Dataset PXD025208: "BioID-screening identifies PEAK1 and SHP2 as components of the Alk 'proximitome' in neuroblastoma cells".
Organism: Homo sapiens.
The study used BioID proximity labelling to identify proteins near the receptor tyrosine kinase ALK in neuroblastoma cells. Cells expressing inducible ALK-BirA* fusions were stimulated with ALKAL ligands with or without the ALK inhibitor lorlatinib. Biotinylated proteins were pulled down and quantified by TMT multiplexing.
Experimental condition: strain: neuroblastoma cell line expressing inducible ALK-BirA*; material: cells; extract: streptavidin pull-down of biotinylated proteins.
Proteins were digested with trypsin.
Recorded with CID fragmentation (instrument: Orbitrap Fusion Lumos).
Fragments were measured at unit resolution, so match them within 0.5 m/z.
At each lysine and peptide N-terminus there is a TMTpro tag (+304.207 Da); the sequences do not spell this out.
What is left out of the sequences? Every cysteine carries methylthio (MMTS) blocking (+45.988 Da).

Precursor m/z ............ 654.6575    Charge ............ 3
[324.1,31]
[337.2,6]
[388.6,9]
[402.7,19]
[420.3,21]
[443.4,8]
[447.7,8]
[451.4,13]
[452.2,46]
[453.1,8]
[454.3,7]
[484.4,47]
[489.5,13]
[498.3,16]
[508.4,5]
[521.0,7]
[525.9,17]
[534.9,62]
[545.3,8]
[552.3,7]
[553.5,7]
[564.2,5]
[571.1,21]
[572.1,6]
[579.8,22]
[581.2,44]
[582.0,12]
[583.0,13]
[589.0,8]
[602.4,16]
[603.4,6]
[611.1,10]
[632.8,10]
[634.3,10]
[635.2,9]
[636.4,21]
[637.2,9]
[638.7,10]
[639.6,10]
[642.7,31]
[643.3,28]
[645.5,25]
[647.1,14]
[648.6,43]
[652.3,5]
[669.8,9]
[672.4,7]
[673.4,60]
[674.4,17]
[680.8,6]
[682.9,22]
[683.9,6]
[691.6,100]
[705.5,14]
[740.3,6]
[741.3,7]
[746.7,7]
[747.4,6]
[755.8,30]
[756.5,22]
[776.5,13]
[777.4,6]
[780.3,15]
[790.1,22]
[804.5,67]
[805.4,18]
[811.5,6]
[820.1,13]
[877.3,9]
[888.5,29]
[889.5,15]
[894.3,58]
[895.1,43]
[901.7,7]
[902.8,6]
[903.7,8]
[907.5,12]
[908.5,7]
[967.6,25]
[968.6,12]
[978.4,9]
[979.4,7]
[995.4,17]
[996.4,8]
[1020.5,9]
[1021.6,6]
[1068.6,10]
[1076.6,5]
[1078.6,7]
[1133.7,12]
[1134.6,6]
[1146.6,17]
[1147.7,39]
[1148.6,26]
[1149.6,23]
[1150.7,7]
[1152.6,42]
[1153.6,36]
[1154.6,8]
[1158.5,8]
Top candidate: ALLAMYTNQAEQCR (confident, 99%)
PTMs: only the fixed ones | Theoretical neutral mass: 1960.9494 Da | Bonds covered: 10 of 13 | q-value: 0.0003 | Order not fixed by the main ion series: A1-L3, C13-R14
Fragment ions: 324.1 y2; 447.7 y7 2+; 452.2 y3; 453.1 y3 isotope; 484.4 b6 2+; 498.3 y8 2+; 525.9 b7-H2O 2+; 534.9 b7 2+; 564.2 y4-NH3; 579.8 y9 2+; 581.2 y4; 582.0 y4 isotope; 583.0 b8-H2O 2+; 602.4 b3; 603.4 b3 isotope; 645.5 y10 2+ or a4; 648.6 prec-H2O 3+; 652.3 y5; 673.4 b4; 674.4 b4 isotope; 680.8 y11 2+; 691.6 b10 2+; 755.8 b11 2+; 776.5 a5; 780.3 y6; 804.5 b5; 805.4 b5 isotope; 820.1 b12 2+; 877.3 y7-NH3; 894.3 y7; 967.6 b6; 968.6 b6 isotope; 978.4 y8-NH3; 979.4 y8-NH3 isotope; 995.4 y8; 996.4 y8 isotope; 1068.6 b7; 1158.5 y9